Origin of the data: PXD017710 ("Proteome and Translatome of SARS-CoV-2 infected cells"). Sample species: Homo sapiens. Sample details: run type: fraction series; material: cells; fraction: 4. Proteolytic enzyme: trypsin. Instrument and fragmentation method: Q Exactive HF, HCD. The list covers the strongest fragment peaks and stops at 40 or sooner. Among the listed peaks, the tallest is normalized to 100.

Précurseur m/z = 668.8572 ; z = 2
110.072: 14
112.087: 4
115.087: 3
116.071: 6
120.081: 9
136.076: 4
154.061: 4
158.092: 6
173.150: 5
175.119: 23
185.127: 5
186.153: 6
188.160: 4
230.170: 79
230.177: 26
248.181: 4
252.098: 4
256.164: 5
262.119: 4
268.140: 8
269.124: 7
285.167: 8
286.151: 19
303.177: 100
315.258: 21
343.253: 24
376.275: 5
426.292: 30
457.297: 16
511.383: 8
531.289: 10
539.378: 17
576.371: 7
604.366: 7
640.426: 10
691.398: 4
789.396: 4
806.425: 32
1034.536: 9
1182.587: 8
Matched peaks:
mz,ion
112.09,imm(R-NH3)
120.08,imm(F)
158.09,y1-NH3
175.12,y1
230.17,tag ion
262.12,internal NF
285.17,y2-H2O
286.15,y2-NH3
303.18,y2
315.26,a1
343.25,b1
457.30,b2
531.29,y4
576.37,a3
604.37,b3
691.40,b4
789.40,b5-NH3
806.43,b5
1034.54,b7
Match: (tmt)-INFSDLDQR - firm, 99%
Modified residues: a TMT 6/10/11-plex tag on the N-terminus
Formula: C55[13C]4H94N15[15N]O19
Error: +1.0 ppm
Explained intensity: 68%
Cleavages seen: 7 of 8
Species: Homo sapiens